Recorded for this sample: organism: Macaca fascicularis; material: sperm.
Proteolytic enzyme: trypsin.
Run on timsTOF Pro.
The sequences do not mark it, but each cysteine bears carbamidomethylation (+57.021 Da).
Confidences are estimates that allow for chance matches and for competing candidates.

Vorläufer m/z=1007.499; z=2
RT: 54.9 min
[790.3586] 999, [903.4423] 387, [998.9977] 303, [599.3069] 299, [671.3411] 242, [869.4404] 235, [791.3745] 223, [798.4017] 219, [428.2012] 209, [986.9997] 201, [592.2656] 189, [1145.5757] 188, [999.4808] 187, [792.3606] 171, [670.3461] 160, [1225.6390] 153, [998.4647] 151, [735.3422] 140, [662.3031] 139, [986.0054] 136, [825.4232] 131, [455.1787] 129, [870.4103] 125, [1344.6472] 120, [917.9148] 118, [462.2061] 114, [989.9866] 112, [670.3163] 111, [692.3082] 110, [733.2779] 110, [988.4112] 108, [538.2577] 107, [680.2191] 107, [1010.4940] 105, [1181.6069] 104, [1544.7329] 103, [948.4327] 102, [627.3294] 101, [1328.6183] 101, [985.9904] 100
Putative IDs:
- ANLEK[Carbamyl]AQAELLGAADEATR (0.40)
- another sequence or form (0.60)
Neutral mass: 2012.983 Da
Explained peaks:
599.3069 b5
662.3031 y6
670.3461 b6
790.3586 y8
798.4017 b7
869.4404 b8
903.4423 y9
998.9977 prec-NH3 2+
1145.5757 y11
1344.6472 y13